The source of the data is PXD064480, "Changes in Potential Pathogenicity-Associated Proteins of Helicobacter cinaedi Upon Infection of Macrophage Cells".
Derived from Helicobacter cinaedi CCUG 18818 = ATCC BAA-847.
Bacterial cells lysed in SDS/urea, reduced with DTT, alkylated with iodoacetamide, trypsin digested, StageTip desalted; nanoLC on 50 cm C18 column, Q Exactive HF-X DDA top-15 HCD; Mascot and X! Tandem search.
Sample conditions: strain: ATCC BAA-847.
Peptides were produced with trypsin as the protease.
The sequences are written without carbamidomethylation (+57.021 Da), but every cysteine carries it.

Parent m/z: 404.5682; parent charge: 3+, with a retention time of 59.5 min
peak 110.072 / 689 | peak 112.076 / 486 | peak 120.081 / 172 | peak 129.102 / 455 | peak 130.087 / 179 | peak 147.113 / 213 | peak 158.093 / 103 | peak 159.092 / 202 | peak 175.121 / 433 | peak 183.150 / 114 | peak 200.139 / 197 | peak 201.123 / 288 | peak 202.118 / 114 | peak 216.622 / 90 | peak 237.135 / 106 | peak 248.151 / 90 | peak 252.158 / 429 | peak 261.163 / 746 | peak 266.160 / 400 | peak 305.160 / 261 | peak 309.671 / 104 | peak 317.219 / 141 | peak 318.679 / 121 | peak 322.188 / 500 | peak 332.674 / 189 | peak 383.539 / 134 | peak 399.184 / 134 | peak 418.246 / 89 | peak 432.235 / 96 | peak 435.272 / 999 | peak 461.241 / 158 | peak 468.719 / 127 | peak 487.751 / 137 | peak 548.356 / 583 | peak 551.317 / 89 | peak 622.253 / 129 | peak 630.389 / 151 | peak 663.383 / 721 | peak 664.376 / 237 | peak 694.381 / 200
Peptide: HKPSVDILFR (high, 99%)
Modified residues: none | Formula: C56H90N16O14 | Precursor mass error: +0.4 ppm | Share of listed intensity explained: 50% | Organism: Helicobacter cinaedi | Precursor neutral mass: 1210.683 Da | Order not shown by the fragments: H1-K2, P3-V5
Assigned peaks: imm. H 110.072, imm. F 120.081, y1-17 158.093, y1 175.121, b4-18^2 216.622, b2-18 248.151, b2 266.160, y2-17 305.160, y2 322.188, b6^2 332.674, y3-17 418.246, b4-18 432.235, y3 435.272, y4 548.356, y5 663.383